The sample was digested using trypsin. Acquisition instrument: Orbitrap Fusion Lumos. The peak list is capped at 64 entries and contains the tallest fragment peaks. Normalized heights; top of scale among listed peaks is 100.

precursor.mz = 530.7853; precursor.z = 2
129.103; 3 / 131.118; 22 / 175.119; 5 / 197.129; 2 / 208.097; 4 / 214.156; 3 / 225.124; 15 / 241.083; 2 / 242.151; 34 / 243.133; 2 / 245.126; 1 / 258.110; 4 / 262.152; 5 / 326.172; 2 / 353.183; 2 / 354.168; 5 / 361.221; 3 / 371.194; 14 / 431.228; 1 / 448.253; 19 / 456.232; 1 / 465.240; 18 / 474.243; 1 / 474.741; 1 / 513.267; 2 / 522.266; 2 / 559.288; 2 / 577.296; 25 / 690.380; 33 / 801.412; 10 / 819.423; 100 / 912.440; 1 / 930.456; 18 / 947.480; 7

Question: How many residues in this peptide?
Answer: Peptide length = 9 residues.

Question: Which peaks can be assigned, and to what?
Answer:
ion	m/z
y1	175.119
y2	262.152
y3	361.221
y4	448.253
y5	577.296
y6	690.380
y7	819.423
y8	947.480
y8++	474.243
b2	242.151
b3	371.194
y2-NH3	245.126
y4-NH3	431.228
y5-H2O	559.288
y7-H2O	801.412
y8-NH3	930.456
y8-H2O++	465.240
b2-NH3	225.124
b3-H2O	353.183
b3-NH3	354.168
a2	214.156
internal EL	243.133
internal QE	258.110
y8++ isotope	474.741

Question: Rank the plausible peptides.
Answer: LQELESVSR (confidence 99%)

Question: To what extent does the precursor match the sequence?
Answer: m/z (calc) = 530.7853; error = 0.0 ppm.